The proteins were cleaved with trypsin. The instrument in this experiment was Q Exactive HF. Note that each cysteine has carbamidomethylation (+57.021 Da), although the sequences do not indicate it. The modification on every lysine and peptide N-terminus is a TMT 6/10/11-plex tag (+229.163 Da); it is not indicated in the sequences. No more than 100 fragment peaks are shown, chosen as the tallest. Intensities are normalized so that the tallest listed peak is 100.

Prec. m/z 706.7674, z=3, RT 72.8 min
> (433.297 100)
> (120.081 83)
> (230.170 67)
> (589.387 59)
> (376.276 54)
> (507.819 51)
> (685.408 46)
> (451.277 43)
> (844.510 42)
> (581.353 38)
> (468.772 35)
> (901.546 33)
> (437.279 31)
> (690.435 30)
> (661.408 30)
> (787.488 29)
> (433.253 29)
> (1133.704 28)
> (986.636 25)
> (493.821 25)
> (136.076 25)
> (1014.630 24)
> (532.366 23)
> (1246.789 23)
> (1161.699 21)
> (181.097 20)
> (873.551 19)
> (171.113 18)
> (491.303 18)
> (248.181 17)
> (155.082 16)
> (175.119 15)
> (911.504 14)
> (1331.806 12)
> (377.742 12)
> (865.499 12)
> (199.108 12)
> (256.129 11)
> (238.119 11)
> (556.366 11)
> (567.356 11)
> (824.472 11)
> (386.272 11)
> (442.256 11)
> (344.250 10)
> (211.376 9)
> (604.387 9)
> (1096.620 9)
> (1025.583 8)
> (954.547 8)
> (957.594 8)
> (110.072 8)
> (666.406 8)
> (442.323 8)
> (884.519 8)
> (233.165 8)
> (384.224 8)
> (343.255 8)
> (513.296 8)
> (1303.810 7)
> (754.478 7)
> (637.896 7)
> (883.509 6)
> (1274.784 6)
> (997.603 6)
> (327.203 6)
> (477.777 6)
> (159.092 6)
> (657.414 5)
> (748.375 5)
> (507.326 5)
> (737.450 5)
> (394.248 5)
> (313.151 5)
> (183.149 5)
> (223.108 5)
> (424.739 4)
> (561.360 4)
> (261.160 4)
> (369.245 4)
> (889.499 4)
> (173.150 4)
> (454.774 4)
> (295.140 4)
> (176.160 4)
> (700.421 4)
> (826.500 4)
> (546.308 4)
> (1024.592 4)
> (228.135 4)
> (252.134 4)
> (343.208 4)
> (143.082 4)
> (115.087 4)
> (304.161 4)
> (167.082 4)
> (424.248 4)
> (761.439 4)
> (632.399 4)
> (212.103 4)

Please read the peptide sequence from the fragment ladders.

A neutral mass of 2117.280 Da follows from the precursor at m/z 706.7674 with charge 3+.

Beginning at water plus a proton (19.018), read the y ions from the C-terminus:
y1 376.276: +357.258 = K(+229.16)
y2 433.297: +57.021 = G
y3 532.366: +99.069 = V
y4 589.387: +57.021 = G
y5 690.435: +101.048 = T
y6 787.488: +97.053 = P
y7 844.510: +57.022 = G
y8 957.594: +113.084 = L/I
Difference between MH+ and the last y ion: 1160.69 = residues not identified by this step

b series from the N-terminal end, starting value H+ (1.007):
b1 386.272: +385.265 = R with the terminal +229.16
b? 754.478: +368.206 = residues not identified by this step
b? 901.546: +147.068 = F
b? 1014.630: +113.084 = L/I
b? 1161.699: +147.069 = F
b? 1274.784: +113.085 = L/I
b? 1331.806: +57.022 = G

That gives R(368.206 Da)FLFLGPTGVGK; these steps do not settle the rest. Each L may be isoleucine.

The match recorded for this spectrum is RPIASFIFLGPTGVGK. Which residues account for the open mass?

368.206: PIAS, 368.206 by calculation
Total: 2117.277 Da calculated, 2117.280 Da from the precursor.

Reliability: 99%
Assigned peaks:
120.081	imm(F)
155.082	internal-GP
171.113	internal-LG
181.097	internal-PT-18
199.108	internal-PT
230.170	cleaved tag
233.165	internal-FI-28
238.119	internal-GPT-18
256.129	internal-GPT
261.160	internal-FI
313.151	internal-GPTG
376.276	y1
377.742	b5^2
386.272	b1
394.248	y6^2
433.297	y2
451.277	b6^2
507.819	b7^2
532.366	y3
581.353	b8^2
589.387	y4
637.896	b9^2
666.406	b10^2
690.435	y5
737.450	b5-17
754.478	b5
787.488	y6
826.500	y7-18
844.510	y7
873.551	a6
884.519	b6-17
901.546	b6
957.594	y8
986.636	a7
997.603	b7-17
1014.630	b7
1133.704	a8
1161.699	b8
1246.789	a9
1274.784	b9
1303.810	a10
1331.806	b10
Further peaks fit a co-eluting peptide: IVNEPTAAALSYGLDK [z=3] - b2 442.323, y2 491.303, b3 556.366, y3 604.387, y4 661.408, b4 685.408, y5 824.472, b6 883.509, y6 911.504, b7 954.547, y7 1024.592, b8 1025.583, b9 1096.620